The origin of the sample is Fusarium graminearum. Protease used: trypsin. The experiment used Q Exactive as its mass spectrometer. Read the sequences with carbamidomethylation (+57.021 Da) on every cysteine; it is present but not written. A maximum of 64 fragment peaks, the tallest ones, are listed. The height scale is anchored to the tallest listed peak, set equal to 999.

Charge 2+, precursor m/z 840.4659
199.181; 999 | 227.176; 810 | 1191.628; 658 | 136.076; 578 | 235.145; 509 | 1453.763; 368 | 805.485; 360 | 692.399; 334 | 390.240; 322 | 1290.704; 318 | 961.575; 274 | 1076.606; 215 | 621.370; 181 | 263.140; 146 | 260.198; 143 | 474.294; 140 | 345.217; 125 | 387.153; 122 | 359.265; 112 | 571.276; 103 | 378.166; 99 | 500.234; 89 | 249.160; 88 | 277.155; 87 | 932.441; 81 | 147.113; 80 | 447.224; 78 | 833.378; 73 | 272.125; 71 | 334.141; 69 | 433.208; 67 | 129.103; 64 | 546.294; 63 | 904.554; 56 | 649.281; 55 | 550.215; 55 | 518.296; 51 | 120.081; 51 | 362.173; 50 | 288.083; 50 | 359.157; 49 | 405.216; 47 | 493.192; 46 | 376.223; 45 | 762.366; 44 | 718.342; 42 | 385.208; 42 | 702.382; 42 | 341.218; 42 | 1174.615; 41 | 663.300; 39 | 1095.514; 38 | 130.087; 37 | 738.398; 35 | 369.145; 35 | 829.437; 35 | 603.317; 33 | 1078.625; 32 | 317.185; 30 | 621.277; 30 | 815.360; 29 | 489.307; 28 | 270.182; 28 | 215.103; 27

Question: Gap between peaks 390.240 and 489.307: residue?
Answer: That is a gap of 99.067, so it matches valine (V) (residue mass 99.068).

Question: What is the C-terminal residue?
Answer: Lysine [K].

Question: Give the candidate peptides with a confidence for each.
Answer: IIYVDDGVLAFDVLK
Estimated probability: 99%

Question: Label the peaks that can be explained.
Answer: 120.08 imm. F, 129.10 y1-H2O, 130.09 y1-NH3, 136.08 imm. Y, 147.11 y1, 199.18 a2, 215.10 internal VD, 227.18 b2, 235.15 internal YV-CO, 249.16 internal IY-CO, 260.20 y2, 263.14 internal YV, 270.18 internal GVL, 272.13 internal DGV, 277.16 internal IY, 288.08 internal DDG, 334.14 internal AFD, 341.22 internal GVLA, 359.27 y3, 362.17 internal FDV, 376.22 internal IYV, 378.17 internal YVD, 385.21 internal DGVL, 387.15 internal VDDG, 390.24 b3, 433.21 internal AFDV, 447.22 internal LAFD, 474.29 y4, 489.31 b4, 493.19 internal YVDD, 692.40 y6, 805.49 y7, 904.55 y8, 961.58 y9, 1076.61 y10, 1174.62 y11-NH3, 1191.63 y11, 1290.70 y12, 1453.76 y13